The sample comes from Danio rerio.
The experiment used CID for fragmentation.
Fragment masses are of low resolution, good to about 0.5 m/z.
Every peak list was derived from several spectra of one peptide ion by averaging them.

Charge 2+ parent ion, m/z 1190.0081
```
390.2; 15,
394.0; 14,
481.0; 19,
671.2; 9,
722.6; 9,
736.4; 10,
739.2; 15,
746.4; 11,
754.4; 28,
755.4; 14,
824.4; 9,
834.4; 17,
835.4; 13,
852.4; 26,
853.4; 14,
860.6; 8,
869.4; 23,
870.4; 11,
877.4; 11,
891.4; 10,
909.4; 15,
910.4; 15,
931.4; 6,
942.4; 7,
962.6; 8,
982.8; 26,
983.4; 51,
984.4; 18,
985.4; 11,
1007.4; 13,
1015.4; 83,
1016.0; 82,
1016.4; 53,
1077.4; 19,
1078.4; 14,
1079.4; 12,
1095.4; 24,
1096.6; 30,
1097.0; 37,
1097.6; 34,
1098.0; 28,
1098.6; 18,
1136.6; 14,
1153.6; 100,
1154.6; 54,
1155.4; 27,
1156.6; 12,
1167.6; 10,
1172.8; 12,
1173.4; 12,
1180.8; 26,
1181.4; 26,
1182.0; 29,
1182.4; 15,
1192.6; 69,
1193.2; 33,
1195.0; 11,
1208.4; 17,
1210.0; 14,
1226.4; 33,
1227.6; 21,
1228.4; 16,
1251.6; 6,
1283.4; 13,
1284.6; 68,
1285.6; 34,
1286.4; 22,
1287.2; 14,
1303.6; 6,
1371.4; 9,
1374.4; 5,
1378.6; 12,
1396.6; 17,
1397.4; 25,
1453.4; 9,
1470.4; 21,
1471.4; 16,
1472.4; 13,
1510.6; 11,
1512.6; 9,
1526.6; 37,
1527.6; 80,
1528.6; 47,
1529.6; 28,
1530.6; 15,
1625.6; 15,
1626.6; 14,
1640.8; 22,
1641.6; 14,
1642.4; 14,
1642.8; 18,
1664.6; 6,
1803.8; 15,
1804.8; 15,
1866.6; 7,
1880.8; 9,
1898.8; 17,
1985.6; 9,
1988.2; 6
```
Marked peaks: 394.0 is y3+, 481.0 is y4+, 739.2 is b6+, 754.4 is y6+, 755.4 is y6+ M+1, 824.4 is a7+, 834.4 is b7-H2O+, 852.4 is b7+, 853.4 is b7+ M+1, 869.4 is y7+, 870.4 is y7+ M+1, 891.4 is b8-H2O+, 909.4 is b8+, 983.4 is y8+, 984.4 is y8+ M+1, 1015.4 is y17++, 1077.4 is b9-H2O+, 1078.4 is b9-H2O+ M+1, 1095.4 is b9+, 1096.6 is y9+, 1097.0 is y18++, 1136.6 is y10-NH3+, 1153.6 is y10+, 1154.6 is y10+ M+1, 1208.4 is b10-H2O+, 1226.4 is b10+, 1227.6 is b10+ M+1, 1283.4 is b11+, 1284.6 is y11+, 1285.6 is y11+ M+1, 1378.6 is b12-H2O+, 1396.6 is b12+, 1510.6 is b13+ or y13-NH3+, 1527.6 is y13+, 1528.6 is y13+ M+1, 1625.6 is b14+, 1626.6 is b14+ M+1, 1640.8 is y14+, 1803.8 is y15+, 1804.8 is y15+ M+1, 1880.8 is b16-H2O+, 1898.8 is b16+
Match: GEYPEYLGWMGLNDC[Carbamidomethyl]LSSC[Carbamidomethyl]K
Assignment confidence: very high
Also possible: none
PTMs: carbamidomethylation on C15 and carbamidomethylation on C19 | Elemental formula: C103H151N25O34S3 | Bond coverage: 14 of 19 | Order taken from the database: G1-E2, P4-E5, C15-L16, S18-K20